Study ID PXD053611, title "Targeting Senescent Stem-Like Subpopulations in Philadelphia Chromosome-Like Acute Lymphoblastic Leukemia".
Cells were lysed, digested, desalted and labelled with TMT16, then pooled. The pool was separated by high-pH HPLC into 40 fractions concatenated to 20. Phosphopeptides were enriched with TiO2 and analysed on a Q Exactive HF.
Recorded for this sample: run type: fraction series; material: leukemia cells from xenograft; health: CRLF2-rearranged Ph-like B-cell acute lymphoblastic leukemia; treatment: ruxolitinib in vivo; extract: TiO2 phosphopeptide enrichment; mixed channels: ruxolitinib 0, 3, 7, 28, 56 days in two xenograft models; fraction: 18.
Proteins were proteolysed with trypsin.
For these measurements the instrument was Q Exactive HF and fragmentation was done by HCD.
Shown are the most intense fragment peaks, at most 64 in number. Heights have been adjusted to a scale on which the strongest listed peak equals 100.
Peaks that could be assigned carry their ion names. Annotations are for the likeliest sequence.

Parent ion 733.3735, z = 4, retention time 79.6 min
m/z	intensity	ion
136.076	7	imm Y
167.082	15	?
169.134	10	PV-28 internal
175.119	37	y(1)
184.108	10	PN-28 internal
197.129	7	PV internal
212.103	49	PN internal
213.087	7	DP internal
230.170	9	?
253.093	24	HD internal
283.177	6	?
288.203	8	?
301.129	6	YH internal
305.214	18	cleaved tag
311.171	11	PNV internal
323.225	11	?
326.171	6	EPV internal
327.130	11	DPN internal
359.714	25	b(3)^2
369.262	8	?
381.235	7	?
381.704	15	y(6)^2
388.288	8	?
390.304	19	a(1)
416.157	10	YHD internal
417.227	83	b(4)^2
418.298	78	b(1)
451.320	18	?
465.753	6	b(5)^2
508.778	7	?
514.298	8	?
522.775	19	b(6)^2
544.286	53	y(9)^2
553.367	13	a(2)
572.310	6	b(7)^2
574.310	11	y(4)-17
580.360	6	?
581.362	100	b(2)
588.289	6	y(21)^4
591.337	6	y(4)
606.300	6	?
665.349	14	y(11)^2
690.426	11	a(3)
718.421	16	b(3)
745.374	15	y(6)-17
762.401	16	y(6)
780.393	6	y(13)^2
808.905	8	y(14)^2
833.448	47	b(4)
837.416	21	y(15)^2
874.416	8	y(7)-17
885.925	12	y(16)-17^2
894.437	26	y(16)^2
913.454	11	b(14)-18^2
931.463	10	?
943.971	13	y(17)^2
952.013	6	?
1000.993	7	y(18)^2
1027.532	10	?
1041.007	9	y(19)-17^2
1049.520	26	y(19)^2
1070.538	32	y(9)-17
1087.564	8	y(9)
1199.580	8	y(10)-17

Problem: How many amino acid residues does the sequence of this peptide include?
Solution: 23 residues in total.

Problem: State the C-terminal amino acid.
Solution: R, arginine.

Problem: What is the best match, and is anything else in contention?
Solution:
1) [TMTpro]-LYHDPNVNGGTELEPVEGNPYRR - 99%